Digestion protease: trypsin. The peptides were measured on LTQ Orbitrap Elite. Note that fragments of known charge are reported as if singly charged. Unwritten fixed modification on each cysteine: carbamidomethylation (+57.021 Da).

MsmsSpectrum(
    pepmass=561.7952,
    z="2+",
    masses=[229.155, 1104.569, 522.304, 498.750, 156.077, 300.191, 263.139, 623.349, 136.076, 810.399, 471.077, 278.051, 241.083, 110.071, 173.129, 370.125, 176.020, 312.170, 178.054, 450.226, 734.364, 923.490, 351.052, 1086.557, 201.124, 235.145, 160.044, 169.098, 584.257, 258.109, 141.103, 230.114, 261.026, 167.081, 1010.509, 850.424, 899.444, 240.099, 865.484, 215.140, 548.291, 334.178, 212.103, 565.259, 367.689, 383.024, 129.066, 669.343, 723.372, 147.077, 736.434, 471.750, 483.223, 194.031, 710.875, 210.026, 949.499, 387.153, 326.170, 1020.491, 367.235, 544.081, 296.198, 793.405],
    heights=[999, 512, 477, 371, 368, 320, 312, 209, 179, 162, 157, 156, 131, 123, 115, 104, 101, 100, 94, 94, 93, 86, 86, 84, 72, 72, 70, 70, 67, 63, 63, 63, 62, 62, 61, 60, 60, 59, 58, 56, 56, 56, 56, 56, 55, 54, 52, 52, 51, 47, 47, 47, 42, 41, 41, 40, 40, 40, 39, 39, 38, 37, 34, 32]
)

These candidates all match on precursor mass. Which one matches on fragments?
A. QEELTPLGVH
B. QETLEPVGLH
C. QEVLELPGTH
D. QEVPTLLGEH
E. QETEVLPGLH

A
The number of matched b and y ions is 8 for A, 5 for B, 3 for C, 3 for D and 3 for E.

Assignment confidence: almost certain
Assignments: y1 at 156.08 | y3 at 312.17 | y5 at 522.30 | y6 at 623.35 | y7 at 736.43 | y8 at 865.48 | b2 at 258.11 | b3 at 387.15 | b2-H2O at 240.10 | b2-NH3 at 241.08 | b3-NH3 at 370.13 | b5-NH3 at 584.26 | b7-H2O at 793.41 | b8-H2O at 850.42 | b9-H2O at 949.50 | a2 at 230.11 | internal-PLGV at 367.24 | immonium H at 110.07